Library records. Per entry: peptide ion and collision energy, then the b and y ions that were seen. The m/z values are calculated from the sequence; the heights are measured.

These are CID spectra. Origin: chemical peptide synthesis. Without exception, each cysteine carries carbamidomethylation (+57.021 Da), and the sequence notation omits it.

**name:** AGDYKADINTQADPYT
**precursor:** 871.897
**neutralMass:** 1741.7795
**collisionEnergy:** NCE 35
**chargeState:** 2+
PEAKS
283.129; 2.0 y2 | 380.182; 38.0 y3 | 407.156; 3.0 b4 | 495.209; 17.0 y4 | 525.249; 3.0 b10++ | 535.251; 4.0 b5
566.246; 7.0 y5 | 589.278; 2.0 b11++ | 606.288; 5.0 b6 | 624.796; 2.0 b12++ | 668.823; 2.0 y12++ | 682.310; 5.0 b13++
694.304; 11.0 y6 | 721.315; 14.0 b7 | 730.836; 20.0 b14++ | 750.354; 9.0 y13++ | 795.352; 18.0 y7 | 807.868; 2.0 y14++
812.368; 61.0 b15++ | 834.399; 35.0 b8 | 836.378; 6.0 y15++ | 909.395; 24.0 y8 | 948.442; 12.0 b9 | 1022.479; 7.0 y9
1049.490; 16.0 b10 | 1137.506; 5.0 y10 | 1177.548; 24.0 b11 | 1208.543; 16.0 y11 | 1248.585; 37.0 b12 | 1336.638; 5.0 y12
1363.612; 100.0 b13

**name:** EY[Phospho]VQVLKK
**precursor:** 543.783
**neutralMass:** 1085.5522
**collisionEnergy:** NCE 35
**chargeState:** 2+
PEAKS
275.208; 30.0 y2 | 373.080; 15.0 b2 | 388.292; 100.0 y3 | 470.731; 15.0 b7++ | 472.148; 12.0 b3 | 479.262; 18.0 y7++
487.360; 67.0 y4 | 600.207; 8.0 b4 | 615.419; 40.0 y5 | 699.275; 28.0 b5 | 714.487; 49.0 y6 | 812.359; 23.0 b6
940.454; 14.0 b7

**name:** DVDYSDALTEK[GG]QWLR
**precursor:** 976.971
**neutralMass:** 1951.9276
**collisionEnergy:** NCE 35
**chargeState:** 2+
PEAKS
288.203; 4.0 y2 | 330.130; 8.0 b3 | 474.282; 51.0 y3 | 493.193; 5.0 b4 | 537.788; 5.0 y7++ | 580.225; 4.0 b5
602.341; 38.0 y4 | 629.849; 7.0 y9++ | 676.304; 2.0 b11++ | 687.362; 5.0 y10++ | 695.252; 10.0 b6 | 730.878; 13.0 y11++
740.334; 5.0 b12++ | 766.289; 24.0 b7 | 812.410; 48.0 y12++ | 833.373; 9.0 b13++ | 844.479; 59.0 y5 | 869.923; 23.0 y13++
879.373; 25.0 b8 | 889.915; 9.0 b14++ | 919.458; 63.0 y14++ | 980.421; 2.0 b9 | 1074.569; 100.0 y7 | 1109.463; 11.0 b10
1187.653; 40.0 y8 | 1258.690; 30.0 y9 | 1351.601; 10.0 b11 | 1373.717; 18.0 y10 | 1460.749; 28.0 y11 | 1479.660; 8.0 b12
1623.812; 4.0 y12 | 1665.739; 4.0 b13 | 1778.823; 13.0 b14

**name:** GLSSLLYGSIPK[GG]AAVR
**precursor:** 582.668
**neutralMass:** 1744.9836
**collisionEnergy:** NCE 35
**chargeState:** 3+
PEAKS
345.177; 2.0 b4 | 378.230; 100.0 y6++ | 416.262; 3.0 y4 | 434.772; 5.0 y7++ | 458.261; 3.0 b5 | 478.288; 2.0 y8++
506.799; 7.0 y9++ | 571.345; 15.0 b6 | 588.330; 2.0 y10++ | 644.872; 14.0 y11++ | 658.399; 1.0 y5 | 701.414; 7.0 y12++
734.408; 2.0 b7 | 744.930; 4.0 y13++ | 755.452; 8.0 y6 | 788.446; 45.0 y14++ | 878.462; 1.0 b9 | 955.568; 2.0 y8
991.546; 8.0 b10

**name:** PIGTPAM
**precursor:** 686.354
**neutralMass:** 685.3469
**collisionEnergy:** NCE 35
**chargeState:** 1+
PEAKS
211.144; 7.0 b2 | 221.095; 2.0 y2 | 268.166; 8.0 b3 | 318.148; 82.0 y3 | 369.213; 100.0 b4 | 419.196; 11.0 y4
466.266; 9.0 b5 | 476.217; 12.0 y5 | 537.303; 73.0 b6 | 589.301; 16.0 y6

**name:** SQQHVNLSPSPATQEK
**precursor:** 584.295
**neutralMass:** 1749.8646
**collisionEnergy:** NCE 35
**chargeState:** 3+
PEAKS
216.098; 1.0 b2 | 337.179; 11.0 y6++ | 347.667; 1.0 b6++ | 404.214; 7.0 y3 | 429.222; 100.0 y8++ | 447.725; 42.0 b8++
472.738; 13.0 y9++ | 481.215; 1.0 b4 | 496.251; 5.0 b9++ | 505.262; 3.0 y4 | 529.280; 2.0 y10++ | 539.767; 13.0 b10++
576.299; 2.0 y5 | 673.352; 28.0 y6 | 674.336; 9.0 b13++ | 694.327; 3.0 b6 | 760.384; 7.0 y7 | 768.394; 3.0 y14++
802.887; 2.0 b15++ | 807.411; 8.0 b7 | 857.436; 69.0 y8 | 894.443; 45.0 b8 | 944.468; 3.0 y9 | 1078.528; 2.0 b10

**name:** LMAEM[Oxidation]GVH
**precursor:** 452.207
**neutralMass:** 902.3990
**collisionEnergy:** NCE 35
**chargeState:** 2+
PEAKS
156.077; 2.0 y1 | 245.132; 26.0 b2 | 312.167; 3.0 y3 | 316.169; 5.0 b3 | 330.145; 5.0 y6++ | 395.665; 8.0 y7++
445.212; 2.0 b4 | 459.202; 4.0 y4 | 588.245; 11.0 y5 | 592.247; 2.0 b5 | 659.282; 100.0 y6 | 748.337; 3.0 b7
790.322; 5.0 y7

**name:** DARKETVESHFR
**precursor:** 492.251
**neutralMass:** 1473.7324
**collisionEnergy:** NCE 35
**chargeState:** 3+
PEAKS
175.119; 4.0 y1 | 187.071; 3.0 b2 | 230.127; 2.0 y3++ | 273.643; 6.0 y4++ | 300.659; 2.0 b5++ | 322.187; 9.0 y2
338.164; 3.0 y5++ | 343.172; 11.0 b3 | 351.182; 4.0 b6++ | 387.698; 6.0 y6++ | 400.717; 6.0 b7++ | 438.222; 8.0 y7++
459.246; 17.0 y3 | 465.238; 34.0 b8++ | 471.267; 100.0 b4 | 508.754; 2.0 b9++ | 546.278; 25.0 y4 | 566.791; 3.0 y9++
577.283; 6.0 b10++ | 600.310; 7.0 b5 | 644.841; 3.0 y10++ | 650.818; 4.0 b11++ | 675.321; 28.0 y5 | 680.360; 1.0 y11++
701.358; 4.0 b6 | 774.389; 3.0 y6 | 800.426; 2.0 b7 | 875.437; 1.0 y7 | 929.469; 2.0 b8

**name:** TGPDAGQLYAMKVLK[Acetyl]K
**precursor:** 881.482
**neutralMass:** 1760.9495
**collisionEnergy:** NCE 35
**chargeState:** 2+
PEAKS
317.218; 18.0 y2 | 371.156; 6.0 b4 | 430.302; 20.0 y3 | 442.193; 15.0 b5 | 499.215; 3.0 b6 | 511.807; 10.0 y8++
529.371; 22.0 y4 | 568.349; 5.0 y9++ | 617.300; 5.0 b12++ | 627.273; 8.0 b7 | 632.378; 1.0 y10++ | 657.466; 29.0 y5
660.889; 10.0 y11++ | 696.408; 94.0 y12++ | 723.376; 15.0 b14++ | 740.357; 16.0 b8 | 753.921; 2.0 y13++ | 788.506; 35.0 y6
802.447; 95.0 y14++ | 808.429; 21.0 b15++ | 830.958; 21.0 y15++ | 859.543; 93.0 y7 | 903.421; 11.0 b9 | 974.458; 11.0 b10
1022.607; 100.0 y8 | 1105.498; 21.0 b11 | 1135.691; 70.0 y9 | 1233.593; 14.0 b12 | 1263.749; 23.0 y10 | 1320.771; 70.0 y11
1332.662; 22.0 b13 | 1391.808; 22.0 y12 | 1445.746; 36.0 b14 | 1506.835; 4.0 y13 | 1603.888; 2.0 y14 | 1615.851; 15.0 b15

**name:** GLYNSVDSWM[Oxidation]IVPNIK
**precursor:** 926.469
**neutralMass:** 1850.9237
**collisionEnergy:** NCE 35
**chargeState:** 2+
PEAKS
374.240; 2.0 y3 | 471.293; 100.0 y4 | 508.784; 3.0 y8++ | 552.299; 1.0 y9++ | 570.361; 18.0 y5 | 634.320; 2.0 b6
683.445; 7.0 y6 | 702.863; 1.0 y12++ | 749.346; 2.0 b7 | 759.885; 1.0 y13++ | 830.480; 12.0 y7 | 836.378; 3.0 b8
841.416; 6.0 y14++ | 897.958; 18.0 y15++ | 1016.560; 10.0 y8 | 1022.458; 3.0 b9 | 1103.592; 7.0 y9 | 1169.493; 3.0 b10
1218.619; 18.0 y10 | 1282.577; 15.0 b11 | 1317.687; 8.0 y11 | 1381.646; 86.0 b12 | 1404.719; 3.0 y12 | 1478.698; 2.0 b13
1518.762; 1.0 y13 | 1592.741; 1.0 b14 | 1705.825; 6.0 b15

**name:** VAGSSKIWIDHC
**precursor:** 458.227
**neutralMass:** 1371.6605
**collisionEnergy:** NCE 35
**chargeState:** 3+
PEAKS
171.113; 10.2 b2 | 415.232; 6.8 b8++ | 422.195; 8.5 y6++ | 431.134; 1.7 y3 | 529.287; 1.7 b10++ | 530.293; 3.4 b6
573.274; 1.7 y9++ | 601.785; 100.0 y10++ | 637.303; 35.6 y11++

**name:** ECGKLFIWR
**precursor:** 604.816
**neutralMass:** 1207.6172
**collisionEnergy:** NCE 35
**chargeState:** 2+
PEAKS
175.119; 4.0 y1 | 238.102; 2.0 b4++ | 290.081; 9.0 b2 | 347.102; 2.0 b3 | 361.198; 41.0 y2 | 431.769; 6.0 y6++
460.279; 10.0 y7++ | 474.282; 43.0 y3 | 475.197; 14.0 b4 | 540.295; 55.0 y8++ | 588.281; 12.0 b5 | 621.351; 92.0 y4
734.435; 100.0 y5 | 735.349; 50.0 b6 | 848.433; 8.0 b7 | 862.530; 8.0 y6 | 919.551; 48.0 y7 | 1034.513; 5.0 b8

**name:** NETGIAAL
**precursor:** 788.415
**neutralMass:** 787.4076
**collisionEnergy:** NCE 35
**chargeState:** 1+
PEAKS
244.093; 3.3 b2 | 345.140; 3.3 b3 | 387.260; 1.6 y4 | 402.162; 8.2 b4 | 444.282; 6.6 y5 | 515.246; 50.8 b5
545.329; 34.4 y6 | 586.283; 50.8 b6 | 657.320; 100.0 b7 | 674.372; 3.3 y7